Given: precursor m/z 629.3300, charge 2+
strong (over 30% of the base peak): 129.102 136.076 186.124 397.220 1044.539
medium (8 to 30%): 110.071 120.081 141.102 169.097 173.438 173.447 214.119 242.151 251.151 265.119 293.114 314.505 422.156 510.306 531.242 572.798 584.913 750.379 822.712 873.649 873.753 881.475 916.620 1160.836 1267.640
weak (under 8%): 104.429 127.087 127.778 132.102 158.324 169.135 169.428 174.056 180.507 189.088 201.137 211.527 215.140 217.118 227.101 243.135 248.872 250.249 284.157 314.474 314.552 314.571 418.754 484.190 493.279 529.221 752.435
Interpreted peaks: 110.071 [immonium H]; 132.102 [y1]; 136.076 [immonium Y]; 186.124 [a2]; 214.119 [b2]; 242.151 [y2-H2O]; 243.135 [y2-NH3]; 251.151 [internal-LH]; 265.119 [internal-YE-CO]; 293.114 [internal-YE]; 397.220 [y3]; 422.156 [internal-YEE]; 493.279 [y4-NH3]; 510.306 [y4]; 752.435 [y6]; 881.475 [y7]; 1044.539 [y8]
Call: NVYEEILHQI [secure, 99%]
Formula: C57H88N14O18
Monoisotopic mass: 1256.6401 Da
Error: +4.2 ppm
Matched intensity: 52%
Bond coverage: 6 of 9
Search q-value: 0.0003
Species: Homo sapiens
Order not fixed by the main ion series: N1-V2, E5-I6, H8-Q9

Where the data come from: Sample from Homo sapiens. The peptides were analyzed without enzymatic digestion. Data were collected on Orbitrap Fusion.